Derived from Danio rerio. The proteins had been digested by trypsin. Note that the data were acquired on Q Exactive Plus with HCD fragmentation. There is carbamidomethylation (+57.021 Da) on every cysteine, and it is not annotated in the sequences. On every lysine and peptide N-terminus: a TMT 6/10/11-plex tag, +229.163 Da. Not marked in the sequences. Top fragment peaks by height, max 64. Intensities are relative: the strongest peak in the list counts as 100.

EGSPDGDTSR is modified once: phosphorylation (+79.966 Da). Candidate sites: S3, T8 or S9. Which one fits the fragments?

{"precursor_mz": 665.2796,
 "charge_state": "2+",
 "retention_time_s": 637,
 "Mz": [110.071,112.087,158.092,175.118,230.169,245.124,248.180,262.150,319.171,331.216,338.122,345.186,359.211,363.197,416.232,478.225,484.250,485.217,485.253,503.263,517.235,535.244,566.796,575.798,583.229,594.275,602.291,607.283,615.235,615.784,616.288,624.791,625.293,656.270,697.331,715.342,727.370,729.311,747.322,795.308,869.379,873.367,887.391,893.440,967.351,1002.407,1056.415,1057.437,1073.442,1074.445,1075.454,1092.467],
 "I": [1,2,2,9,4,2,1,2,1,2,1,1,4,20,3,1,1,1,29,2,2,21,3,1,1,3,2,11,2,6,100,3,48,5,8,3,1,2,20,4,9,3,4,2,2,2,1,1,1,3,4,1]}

Placement on S3 fits y3 at 363.197, y5 at 535.244 and y7 at 747.322; placement on T8 does not. Fits S3, not S9: y3 at 363.197, y5 at 535.244 and y7 at 747.322. EGS(+79.97)PDGDTSR, modified at S3.

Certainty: very strong, 99%
Labelled peaks:
616.288  precursor-H3PO4++
485.253  b3-H3PO4
535.244  y5
747.322  y7
363.197  y3
175.118  y1
869.379  b7-H3PO4
697.331  b5-H3PO4
656.270  precursor-H2O++
359.211  b1
230.169  cleaved tag
795.308  b5
416.232  b2
873.367  y9-H3PO4
112.087  imm. R-NH3
262.150  y2
967.351  b7
331.216  a1
158.092  y1-NH3
245.124  y2-NH3
729.311  y7-H2O
517.235  y5-H2O
583.229  b3
478.225  y4
345.186  y3-H2O